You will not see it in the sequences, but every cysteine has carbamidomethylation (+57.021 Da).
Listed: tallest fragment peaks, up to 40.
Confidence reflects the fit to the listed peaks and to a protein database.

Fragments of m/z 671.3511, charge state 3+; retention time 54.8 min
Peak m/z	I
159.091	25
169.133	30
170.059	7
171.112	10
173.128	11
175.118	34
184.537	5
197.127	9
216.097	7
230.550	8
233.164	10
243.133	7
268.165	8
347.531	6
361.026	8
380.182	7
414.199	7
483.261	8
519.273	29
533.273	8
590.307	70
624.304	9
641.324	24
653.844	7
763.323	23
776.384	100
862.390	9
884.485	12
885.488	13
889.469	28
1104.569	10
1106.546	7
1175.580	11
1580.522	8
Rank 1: LGDQVQPVASQIWACLAR, 0.99
PTMs: only the fixed ones; Elemental formula: C88H142N26O26S; Calculated mass: 2011.0309 Da; Bonds covered: 9 of 17; Neutral mass: 2011.031 Da; Residues whose order the peaks leave open: L1-G2, D3-Q4, V5-Q6, P7-A9, S10-Q11, C15-A17
Peak assignments: 175.12 y1; 519.27 y4; 590.31 y5; 776.38 y6; 889.47 y7; 1104.57 y9; 171.11 b2; 414.20 b4; 641.32 b6; 380.18 y6-NH3 2+; 624.30 b6-NH3; 1106.55 b11-NH3; 169.13 internal PV-CO; 197.13 internal PV; 216.10 internal SQ; 268.17 internal PVA; 159.09 imm(W)

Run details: Sample origin: Toxoplasma gondii GT1. Peptides were produced with trypsin as the protease. For these measurements the instrument was Q Exactive Plus.